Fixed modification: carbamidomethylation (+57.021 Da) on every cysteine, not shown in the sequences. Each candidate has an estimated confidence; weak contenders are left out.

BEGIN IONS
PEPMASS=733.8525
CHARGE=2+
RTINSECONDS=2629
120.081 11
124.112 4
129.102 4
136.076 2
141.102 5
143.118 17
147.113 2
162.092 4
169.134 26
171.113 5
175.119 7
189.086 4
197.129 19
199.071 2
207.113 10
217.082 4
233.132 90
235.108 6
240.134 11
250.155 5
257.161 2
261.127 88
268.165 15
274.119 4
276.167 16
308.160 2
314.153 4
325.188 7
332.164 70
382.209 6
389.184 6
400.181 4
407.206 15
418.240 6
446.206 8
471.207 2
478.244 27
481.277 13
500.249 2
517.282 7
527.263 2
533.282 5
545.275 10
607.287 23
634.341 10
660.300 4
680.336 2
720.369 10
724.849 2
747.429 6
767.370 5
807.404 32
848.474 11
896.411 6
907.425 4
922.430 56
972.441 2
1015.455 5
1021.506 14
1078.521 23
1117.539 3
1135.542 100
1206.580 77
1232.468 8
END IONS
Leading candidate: M(ox)LAGGVDSLEAMTR
Confidence in the match: very strong, 99%
Intensity explained: 78%; From protein: Vacuolar protein sorting-associated protein 53 homolog (VPS53, Q5VIR6); Position in protein: 154-167; Organism: Homo sapiens
Ion assignments:
mz,ion
175.119,y1
197.129,b2-CH4SO
233.132,a2
261.127,b2
268.165,b3-CH4SO
276.167,y2
314.153,b3-H2O
325.188,b4-CH4SO
332.164,b3
382.209,b5-CH4SO
389.184,b4
407.206,y3
446.206,b5
478.244,y4
481.277,b6-CH4SO
517.282,a6
527.263,b6-H2O
545.275,b6
607.287,y5
660.300,b7
720.369,y6
724.849,p-H2O++
807.404,y7
922.430,y8
1021.506,y9
1078.521,y10
1117.539,y11-H2O
1135.542,y11
1206.580,y12

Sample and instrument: Derived from Homo sapiens. Fragment ions were generated by HCD.